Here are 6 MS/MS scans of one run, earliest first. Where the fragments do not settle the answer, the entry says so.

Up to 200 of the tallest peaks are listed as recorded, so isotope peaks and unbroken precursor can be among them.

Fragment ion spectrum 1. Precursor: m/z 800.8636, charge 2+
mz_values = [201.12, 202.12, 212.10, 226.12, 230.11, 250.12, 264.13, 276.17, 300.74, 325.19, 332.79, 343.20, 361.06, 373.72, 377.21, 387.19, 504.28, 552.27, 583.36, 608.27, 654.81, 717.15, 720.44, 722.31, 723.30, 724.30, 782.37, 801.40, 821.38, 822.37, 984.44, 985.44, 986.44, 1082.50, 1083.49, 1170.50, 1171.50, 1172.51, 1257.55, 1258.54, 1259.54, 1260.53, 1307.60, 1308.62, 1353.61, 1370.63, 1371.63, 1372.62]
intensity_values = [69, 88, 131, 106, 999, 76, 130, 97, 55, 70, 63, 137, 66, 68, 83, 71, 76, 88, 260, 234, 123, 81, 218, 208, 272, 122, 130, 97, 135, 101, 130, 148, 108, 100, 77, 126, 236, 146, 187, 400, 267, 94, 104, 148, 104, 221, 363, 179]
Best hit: TQLSGEYVN(+0.98)C(+57.02)ATEK
Estimated confidence: confident, 98%
Identified fragments: 201.12 internal LS; 202.12 a2+; 212.10 b2-H2O+; 230.11 b2+; 325.19 b3-H2O+; 343.20 b3+; 377.21 y3+; 608.27 y5+; 723.30 y6+; 822.37 y7+; 985.44 y8+; 986.44 y8+ isotope; 1171.50 y10+; 1172.51 y10+ isotope; 1258.54 y11+; 1259.54 y11+ isotope; 1353.61 y12-H2O+; 1371.63 y12+; 1372.62 y12+ isotope

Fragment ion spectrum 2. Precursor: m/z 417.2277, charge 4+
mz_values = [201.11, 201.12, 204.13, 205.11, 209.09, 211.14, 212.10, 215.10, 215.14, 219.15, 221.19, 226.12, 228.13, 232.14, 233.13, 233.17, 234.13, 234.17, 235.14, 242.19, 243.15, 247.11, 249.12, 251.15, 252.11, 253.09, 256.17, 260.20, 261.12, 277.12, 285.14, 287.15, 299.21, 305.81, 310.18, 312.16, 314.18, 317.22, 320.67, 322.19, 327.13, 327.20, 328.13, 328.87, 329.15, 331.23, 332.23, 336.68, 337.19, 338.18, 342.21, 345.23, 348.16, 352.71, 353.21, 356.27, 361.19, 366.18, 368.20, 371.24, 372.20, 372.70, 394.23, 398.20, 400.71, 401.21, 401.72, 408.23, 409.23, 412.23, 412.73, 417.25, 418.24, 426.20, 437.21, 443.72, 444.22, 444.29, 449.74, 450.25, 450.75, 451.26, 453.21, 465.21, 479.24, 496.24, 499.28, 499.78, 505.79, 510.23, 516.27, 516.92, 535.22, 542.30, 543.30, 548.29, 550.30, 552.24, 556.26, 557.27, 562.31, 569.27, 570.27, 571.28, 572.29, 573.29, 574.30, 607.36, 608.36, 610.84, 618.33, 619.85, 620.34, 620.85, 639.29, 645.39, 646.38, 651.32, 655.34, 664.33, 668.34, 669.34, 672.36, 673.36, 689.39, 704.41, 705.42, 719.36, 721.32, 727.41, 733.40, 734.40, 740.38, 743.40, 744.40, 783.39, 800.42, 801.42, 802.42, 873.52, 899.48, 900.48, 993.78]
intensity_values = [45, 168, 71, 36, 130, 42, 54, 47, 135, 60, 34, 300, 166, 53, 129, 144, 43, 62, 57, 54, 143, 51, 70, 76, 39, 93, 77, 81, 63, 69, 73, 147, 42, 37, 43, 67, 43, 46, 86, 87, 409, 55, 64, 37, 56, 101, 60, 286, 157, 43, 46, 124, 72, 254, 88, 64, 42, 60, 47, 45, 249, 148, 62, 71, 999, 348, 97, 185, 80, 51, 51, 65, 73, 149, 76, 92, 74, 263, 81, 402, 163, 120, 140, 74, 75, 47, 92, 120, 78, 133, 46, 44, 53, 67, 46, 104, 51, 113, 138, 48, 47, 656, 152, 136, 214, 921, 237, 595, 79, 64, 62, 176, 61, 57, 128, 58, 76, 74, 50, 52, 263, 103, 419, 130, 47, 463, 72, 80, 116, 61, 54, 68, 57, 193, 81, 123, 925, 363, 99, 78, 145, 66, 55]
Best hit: NKPNDVVVGAVGH(+57.02)FR
Estimated confidence: leaning, 75%
Next best: something else [doubtful, 25%]
Identified fragments: 212.10 internal PN; 215.10 internal DV; 226.12 b2-NH3+; 228.13 internal VGA; 243.15 b2+; 252.11 internal GH(+57.02); 256.17 internal VVG; 285.14 b5++; 287.15 y4++; 322.19 y2+; 327.13 internal PND; 327.20 internal VVGA; 328.13 internal PND isotope; 329.15 internal NDV; 336.68 y5++; 337.19 y5++ isotope; 372.20 y6++; 372.70 y6++ isotope; 400.71 y7++; 401.21 y7++ isotope; 401.72 y7++ 2nd isotope; 426.20 internal PNDV; 437.21 b4-NH3+; 450.25 y8++; 450.75 y8++ isotope; 499.78 y9++; 516.27 y3+; 552.24 b5-NH3+; 556.26 y4-NH3+; 557.27 y4-NH3+ isotope; 569.27 b5+; 570.27 b5+ isotope; 573.29 y4+; 574.30 y4+ isotope; 651.32 b6-NH3+; 655.34 y5-NH3+; 668.34 b6+; 669.34 b6+ isotope; 672.36 y5+; 673.36 y5+ isotope; 743.40 y6+; 744.40 y6+ isotope; 783.39 y7-NH3+; 800.42 y7+; 801.42 y7+ isotope; 802.42 y7+ 2nd isotope; 899.48 y8+; 900.48 y8+ isotope

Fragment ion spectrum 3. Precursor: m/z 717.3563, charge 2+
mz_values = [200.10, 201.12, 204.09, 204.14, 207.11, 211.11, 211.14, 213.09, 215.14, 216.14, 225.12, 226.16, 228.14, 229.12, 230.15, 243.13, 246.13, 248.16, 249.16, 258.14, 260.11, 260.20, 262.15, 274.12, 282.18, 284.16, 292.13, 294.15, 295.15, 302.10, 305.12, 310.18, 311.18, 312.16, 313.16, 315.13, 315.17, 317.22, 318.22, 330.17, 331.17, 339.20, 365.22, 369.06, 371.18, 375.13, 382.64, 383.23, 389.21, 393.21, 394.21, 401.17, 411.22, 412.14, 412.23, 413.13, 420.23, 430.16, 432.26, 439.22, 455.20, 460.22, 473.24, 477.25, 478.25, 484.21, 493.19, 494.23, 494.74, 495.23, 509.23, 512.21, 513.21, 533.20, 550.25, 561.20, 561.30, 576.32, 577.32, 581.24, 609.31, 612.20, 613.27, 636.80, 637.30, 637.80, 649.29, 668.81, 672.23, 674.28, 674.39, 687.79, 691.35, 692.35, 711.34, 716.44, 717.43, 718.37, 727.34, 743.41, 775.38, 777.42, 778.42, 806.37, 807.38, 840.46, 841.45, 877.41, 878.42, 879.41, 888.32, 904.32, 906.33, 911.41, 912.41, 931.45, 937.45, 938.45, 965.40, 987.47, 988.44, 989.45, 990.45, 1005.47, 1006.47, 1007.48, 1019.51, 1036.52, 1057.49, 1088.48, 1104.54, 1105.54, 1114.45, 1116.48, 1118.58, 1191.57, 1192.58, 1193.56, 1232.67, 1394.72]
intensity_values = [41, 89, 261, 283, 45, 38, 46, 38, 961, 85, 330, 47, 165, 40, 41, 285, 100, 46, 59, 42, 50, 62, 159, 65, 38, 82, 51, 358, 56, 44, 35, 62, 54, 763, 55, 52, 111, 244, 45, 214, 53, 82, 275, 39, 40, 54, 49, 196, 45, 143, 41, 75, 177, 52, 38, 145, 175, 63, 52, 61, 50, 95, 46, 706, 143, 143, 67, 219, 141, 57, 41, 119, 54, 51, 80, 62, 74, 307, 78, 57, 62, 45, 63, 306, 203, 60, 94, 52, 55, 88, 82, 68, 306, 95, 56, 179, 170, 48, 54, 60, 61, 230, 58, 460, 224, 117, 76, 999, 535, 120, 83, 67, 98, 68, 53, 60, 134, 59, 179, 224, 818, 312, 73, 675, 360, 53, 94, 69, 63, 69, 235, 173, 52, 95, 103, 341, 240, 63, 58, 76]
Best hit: unidentified

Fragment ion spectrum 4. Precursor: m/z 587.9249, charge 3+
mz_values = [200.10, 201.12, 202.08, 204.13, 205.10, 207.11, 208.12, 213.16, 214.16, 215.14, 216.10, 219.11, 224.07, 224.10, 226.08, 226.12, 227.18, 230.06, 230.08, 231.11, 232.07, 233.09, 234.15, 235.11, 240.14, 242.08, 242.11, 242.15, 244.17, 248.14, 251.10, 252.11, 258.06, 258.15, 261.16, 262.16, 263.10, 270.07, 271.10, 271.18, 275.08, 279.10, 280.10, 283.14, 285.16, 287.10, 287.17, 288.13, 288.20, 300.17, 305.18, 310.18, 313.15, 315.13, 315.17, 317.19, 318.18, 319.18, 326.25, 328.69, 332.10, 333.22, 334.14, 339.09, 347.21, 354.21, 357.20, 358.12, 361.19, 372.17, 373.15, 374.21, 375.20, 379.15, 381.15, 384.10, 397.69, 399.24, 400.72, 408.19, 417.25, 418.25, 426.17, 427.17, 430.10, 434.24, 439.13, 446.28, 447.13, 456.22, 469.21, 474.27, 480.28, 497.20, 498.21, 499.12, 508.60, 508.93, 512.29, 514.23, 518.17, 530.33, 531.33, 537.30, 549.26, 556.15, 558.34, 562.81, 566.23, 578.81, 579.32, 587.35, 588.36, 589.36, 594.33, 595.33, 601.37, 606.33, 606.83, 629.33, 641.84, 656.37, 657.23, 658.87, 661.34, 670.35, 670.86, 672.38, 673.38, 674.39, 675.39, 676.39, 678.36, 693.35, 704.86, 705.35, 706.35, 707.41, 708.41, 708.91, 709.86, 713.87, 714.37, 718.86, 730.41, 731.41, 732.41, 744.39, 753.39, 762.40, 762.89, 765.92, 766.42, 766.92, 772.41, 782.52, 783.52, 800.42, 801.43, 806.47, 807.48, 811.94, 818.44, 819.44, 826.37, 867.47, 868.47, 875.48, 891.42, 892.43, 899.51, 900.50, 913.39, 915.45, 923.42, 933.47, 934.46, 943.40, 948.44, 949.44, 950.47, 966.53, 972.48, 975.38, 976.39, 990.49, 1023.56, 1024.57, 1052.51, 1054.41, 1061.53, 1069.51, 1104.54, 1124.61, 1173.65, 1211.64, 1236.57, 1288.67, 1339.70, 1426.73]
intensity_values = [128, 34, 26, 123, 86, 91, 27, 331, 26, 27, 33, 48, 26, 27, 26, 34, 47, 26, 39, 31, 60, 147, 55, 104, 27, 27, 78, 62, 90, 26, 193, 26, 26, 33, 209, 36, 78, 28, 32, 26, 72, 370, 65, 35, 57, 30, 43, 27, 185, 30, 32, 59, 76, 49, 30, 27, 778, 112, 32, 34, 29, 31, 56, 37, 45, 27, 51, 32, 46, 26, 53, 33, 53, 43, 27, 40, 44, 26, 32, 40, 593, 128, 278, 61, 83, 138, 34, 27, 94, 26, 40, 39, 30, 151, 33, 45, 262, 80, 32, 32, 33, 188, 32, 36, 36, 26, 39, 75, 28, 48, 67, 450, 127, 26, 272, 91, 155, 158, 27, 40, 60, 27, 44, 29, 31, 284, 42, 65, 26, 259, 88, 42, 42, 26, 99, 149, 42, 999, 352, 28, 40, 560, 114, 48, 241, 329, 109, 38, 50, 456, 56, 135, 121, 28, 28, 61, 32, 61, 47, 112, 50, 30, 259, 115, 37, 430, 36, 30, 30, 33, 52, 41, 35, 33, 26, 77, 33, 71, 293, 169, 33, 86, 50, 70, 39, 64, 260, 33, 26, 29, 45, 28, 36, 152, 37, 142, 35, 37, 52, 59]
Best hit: YDFAC(+57.02)NGDSGSGLVGGGK as its M+1 isotope
Estimated confidence: fairly confident, 95%
Identified fragments: 202.08 internal GSG; 204.13 y2+; 240.14 internal SGL-H2O; 251.10 a2+; 252.11 a2+ isotope; 258.15 internal SGL; 261.16 y3+; 279.10 b2+; 280.10 b2+ isotope; 287.10 internal NGD; 300.17 y4-H2O+; 315.17 internal GSGL; 318.18 y4+; 319.18 y4+ isotope; 328.69 y8-H2O++; 332.10 internal C(+57.02)NG; 334.14 internal DFA; 357.20 y9-H2O++; 379.15 internal FAC(+57.02); 400.72 y10-H2O++; 417.25 y5+; 418.25 y5+ isotope; 426.17 b3+; 427.17 b3+ isotope; 447.13 internal C(+57.02)NGD; 469.21 a4+; 497.20 b4+; 498.21 b4+ isotope; 530.33 y6+; 531.33 y6+ isotope; 657.23 b5+; 674.39 y8+; 675.39 y8+ isotope; 676.39 y8+ 2nd isotope; 731.41 y9+; 732.41 y9+ isotope; 800.42 y10-H2O+; 801.43 y10-H2O+ isotope; 818.44 y10+; 819.44 y10+ isotope; 915.45 y11-H2O+; 933.47 y11+; 972.48 y12-H2O+; 990.49 y12+; 1104.54 y13+

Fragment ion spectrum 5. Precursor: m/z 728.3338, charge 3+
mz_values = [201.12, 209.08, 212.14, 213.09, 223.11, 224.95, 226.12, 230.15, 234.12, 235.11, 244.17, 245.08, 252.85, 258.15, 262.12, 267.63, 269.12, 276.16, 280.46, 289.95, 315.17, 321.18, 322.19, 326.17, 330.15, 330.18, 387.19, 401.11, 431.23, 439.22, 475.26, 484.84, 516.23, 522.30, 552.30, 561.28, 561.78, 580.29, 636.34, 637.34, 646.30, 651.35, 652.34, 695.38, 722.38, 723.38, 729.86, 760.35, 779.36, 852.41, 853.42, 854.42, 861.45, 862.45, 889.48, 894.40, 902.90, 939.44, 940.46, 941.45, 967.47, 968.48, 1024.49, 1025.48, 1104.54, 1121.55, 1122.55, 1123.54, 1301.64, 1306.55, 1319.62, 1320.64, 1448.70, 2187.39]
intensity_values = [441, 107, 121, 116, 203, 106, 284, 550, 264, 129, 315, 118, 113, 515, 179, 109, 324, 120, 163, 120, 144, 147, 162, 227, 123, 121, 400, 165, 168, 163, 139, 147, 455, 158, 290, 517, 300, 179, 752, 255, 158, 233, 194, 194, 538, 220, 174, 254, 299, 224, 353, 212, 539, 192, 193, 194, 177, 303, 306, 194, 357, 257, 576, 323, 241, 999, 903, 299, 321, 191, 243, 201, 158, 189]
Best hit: (+57.02)-SLEEC(+57.02)STPTPGNMAESLFR
Estimated confidence: leaning, 70%
Next best: something else [doubtful, 30%]
Identified fragments: 230.15 a2+; 258.15 b2+; 269.12 internal PGN; 322.19 y2+; 326.17 y5++; 387.19 b3+; 516.23 b4+; 522.30 y4+; 561.28 y10++; 561.78 y10++ isotope; 651.35 y5+; 722.38 y6+; 723.38 y6+ isotope; 853.42 y7+; 854.42 y7+ isotope; 967.47 y8+; 968.48 y8+ isotope; 1024.49 y9+; 1025.48 y9+ isotope; 1121.55 y10+; 1122.55 y10+ isotope; 1301.64 y12-H2O+

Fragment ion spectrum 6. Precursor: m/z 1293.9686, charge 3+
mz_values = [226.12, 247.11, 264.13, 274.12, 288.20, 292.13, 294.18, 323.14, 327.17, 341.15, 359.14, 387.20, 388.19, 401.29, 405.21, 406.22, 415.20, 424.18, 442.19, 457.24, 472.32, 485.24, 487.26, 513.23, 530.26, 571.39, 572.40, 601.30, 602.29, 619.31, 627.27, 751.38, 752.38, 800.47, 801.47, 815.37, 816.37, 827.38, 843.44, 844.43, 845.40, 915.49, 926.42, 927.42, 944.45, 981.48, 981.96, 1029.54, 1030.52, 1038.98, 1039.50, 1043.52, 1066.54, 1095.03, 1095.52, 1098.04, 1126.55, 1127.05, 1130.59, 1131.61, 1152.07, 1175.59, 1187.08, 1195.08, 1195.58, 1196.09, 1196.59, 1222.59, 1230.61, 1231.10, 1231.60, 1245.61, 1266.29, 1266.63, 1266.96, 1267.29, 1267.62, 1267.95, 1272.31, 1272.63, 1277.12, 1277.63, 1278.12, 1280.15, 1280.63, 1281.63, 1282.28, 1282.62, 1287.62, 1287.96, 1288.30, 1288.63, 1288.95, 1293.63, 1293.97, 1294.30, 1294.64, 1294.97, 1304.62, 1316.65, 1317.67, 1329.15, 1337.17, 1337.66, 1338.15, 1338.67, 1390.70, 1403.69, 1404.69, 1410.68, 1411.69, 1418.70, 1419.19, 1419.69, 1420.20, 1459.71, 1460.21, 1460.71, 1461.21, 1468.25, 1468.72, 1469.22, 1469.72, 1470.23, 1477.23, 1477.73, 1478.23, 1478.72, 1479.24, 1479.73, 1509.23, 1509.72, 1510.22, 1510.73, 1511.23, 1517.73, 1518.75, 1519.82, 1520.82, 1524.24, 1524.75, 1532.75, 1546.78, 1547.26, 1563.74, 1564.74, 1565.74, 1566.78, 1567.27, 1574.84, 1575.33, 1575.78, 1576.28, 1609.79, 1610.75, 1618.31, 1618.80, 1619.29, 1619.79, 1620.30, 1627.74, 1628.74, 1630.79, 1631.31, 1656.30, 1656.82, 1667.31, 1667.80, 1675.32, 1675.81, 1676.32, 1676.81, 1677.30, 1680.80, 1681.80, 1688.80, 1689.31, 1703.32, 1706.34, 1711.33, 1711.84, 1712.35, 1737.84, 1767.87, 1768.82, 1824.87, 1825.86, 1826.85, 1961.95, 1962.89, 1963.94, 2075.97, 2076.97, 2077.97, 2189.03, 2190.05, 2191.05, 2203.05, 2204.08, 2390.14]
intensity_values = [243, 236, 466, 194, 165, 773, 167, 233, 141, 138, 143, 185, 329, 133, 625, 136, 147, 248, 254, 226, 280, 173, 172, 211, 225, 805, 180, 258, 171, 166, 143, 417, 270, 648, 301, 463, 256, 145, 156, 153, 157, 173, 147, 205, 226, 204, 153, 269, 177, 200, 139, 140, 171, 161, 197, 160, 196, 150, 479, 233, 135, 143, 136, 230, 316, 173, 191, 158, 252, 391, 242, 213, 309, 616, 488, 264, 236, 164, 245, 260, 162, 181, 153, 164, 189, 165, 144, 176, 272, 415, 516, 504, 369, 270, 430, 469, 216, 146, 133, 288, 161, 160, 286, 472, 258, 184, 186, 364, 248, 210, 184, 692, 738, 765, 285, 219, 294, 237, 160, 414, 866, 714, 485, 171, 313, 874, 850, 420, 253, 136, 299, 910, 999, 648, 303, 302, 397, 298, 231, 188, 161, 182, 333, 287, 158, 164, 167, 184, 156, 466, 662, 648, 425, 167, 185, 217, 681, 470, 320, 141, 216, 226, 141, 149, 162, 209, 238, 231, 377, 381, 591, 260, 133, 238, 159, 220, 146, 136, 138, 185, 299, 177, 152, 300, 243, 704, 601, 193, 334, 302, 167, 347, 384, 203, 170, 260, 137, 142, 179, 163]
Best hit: VGSTNANSGGVVYNVASIINHGSYNSWTNDNDVAILR as its M+1 isotope
Estimated confidence: confident, 99%
Identified fragments: 226.12 b3-H2O+; 288.20 y2+; 327.17 b4-H2O+; 401.29 y3+; 442.19 b5-NH3+; 472.32 y4+; 513.23 b6-NH3+; 530.26 b6+; 571.39 y5+; 572.40 y5+ isotope; 627.27 b7-NH3+; 800.47 y7+; 801.47 y7+ isotope; 827.38 b10-H2O+; 915.49 y8+; 926.42 b11-H2O+; 927.42 b11-NH3+; 944.45 b11+; 981.48 y17++; 1029.54 y9+; 1043.52 b12+; 1095.03 y19++; 1095.52 y19++ isotope; 1130.59 y10+; 1195.08 y21++; 1195.58 y21++ isotope; 1230.61 y22++; 1231.10 y22++ isotope; 1231.60 y22++ 2nd isotope; 1280.15 y23++; 1287.62 prec-H2O+++; 1287.96 prec-H2O+++ isotope; 1288.30 prec-H2O+++ 2nd isotope; 1288.63 prec-H2O+++ 3rd isotope; 1293.63 prec+++; 1293.97 prec+++ isotope; 1294.30 prec+++ 2nd isotope; 1294.64 prec+++ 3rd isotope; 1316.65 y11+; 1337.17 y24++; 1403.69 y12+; 1404.69 y12+ isotope; 1418.70 y25++; 1419.19 y25++ isotope; 1419.69 y25++ 2nd isotope; 1420.20 y25++ 3rd isotope; 1459.71 y26-NH3++; 1460.21 y26-NH3++ isotope; 1460.71 y26-NH3++ 2nd isotope; 1461.21 y26-NH3++ 3rd isotope; 1468.25 y26++; 1509.23 y27-NH3++; 1509.72 y27-NH3++ isotope; 1510.22 y27-NH3++ 2nd isotope; 1510.73 y27-NH3++ 3rd isotope; 1517.73 y13+; 1518.75 y13+ isotope; 1609.79 y30-NH3++; 1618.31 y30++; 1618.80 y30++ isotope; 1619.29 y30++ 2nd isotope; 1619.79 y30++ 3rd isotope; 1675.32 y31++; 1675.81 y31++ isotope; 1676.32 y31++ 2nd isotope; 1676.81 y31++ 3rd isotope; 1680.80 y14+; 1681.80 y14+ isotope; 1767.87 y33++; 1824.87 y16+; 1825.86 y16+ isotope; 1826.85 y16+ 2nd isotope; 1961.95 y17+; 2075.97 y18+; 2076.97 y18+ isotope; 2077.97 y18+ 2nd isotope; 2189.03 y19+; 2190.05 y19+ isotope; 2191.05 y19+ 2nd isotope

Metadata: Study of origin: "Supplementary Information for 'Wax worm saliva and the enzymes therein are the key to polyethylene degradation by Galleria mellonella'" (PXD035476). The sample was taken from Galleria mellonella. The study asks whether wax worm (Galleria mellonella larva) saliva and its enzymes oxidize and depolymerize polyethylene. Saliva proteins were profiled by shotgun proteomics, and fractions from size exclusion and ion exchange chromatography were analysed to narrow down candidate oxidases. Saliva diluted in Tris-Cl/NaCl/DTT/glycerol buffer; tryptic peptides separated on Easy-nLC 1000 with PepMap C18 (15 cm), 60 min gradient; Q Exactive HF, data-dependent top-15 HCD, positive mode; Sequest/Proteome Discoverer search. Sample conditions: material: saliva; time: larva; medium: beeswax. Digest: trypsin. Instrument: Q Exactive HF.